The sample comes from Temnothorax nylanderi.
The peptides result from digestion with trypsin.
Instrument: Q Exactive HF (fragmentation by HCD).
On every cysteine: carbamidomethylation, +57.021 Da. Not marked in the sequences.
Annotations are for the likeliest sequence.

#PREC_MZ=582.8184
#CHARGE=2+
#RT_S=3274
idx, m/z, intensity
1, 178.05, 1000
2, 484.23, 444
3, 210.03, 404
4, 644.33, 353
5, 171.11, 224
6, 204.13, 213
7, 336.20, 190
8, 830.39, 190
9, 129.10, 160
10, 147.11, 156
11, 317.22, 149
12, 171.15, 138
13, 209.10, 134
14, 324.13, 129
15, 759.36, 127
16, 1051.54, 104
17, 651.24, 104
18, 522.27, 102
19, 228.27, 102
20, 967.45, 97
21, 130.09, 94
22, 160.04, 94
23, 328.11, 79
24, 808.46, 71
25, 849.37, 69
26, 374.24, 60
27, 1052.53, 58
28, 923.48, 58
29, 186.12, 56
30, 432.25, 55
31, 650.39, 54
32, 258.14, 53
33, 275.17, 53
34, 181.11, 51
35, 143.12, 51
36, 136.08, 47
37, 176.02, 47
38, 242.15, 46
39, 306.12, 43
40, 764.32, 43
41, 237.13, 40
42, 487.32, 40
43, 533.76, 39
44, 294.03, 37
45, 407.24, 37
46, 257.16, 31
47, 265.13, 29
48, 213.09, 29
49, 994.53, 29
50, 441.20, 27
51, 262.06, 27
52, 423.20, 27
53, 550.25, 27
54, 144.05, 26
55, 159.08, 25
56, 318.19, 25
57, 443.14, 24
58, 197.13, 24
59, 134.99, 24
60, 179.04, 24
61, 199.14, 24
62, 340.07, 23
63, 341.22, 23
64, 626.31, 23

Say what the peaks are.
129.10  y1-H2O
130.09  y1-NH3
136.08  Imm-Y
143.12  a2
147.11  y1
171.11  b2
242.15  b3
257.16  y2-H2O
258.14  y2-NH3
275.17  y2
374.24  y3
487.32  y4
650.39  y5
808.46  y7
923.48  y8
994.53  y9
1051.54  y10

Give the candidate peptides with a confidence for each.
LGADGTYLVQK - 99%

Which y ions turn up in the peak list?
y1, y2, y3, y4, y5, y7, y8, y9 and y10.

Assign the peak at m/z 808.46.
The signal at m/z 808.46 is annotated y7: the last 7 residues (GTYLVQK), charge 1+.

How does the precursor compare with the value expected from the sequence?
The mass error is +3.1 ppm, as the calculated m/z is 582.8166.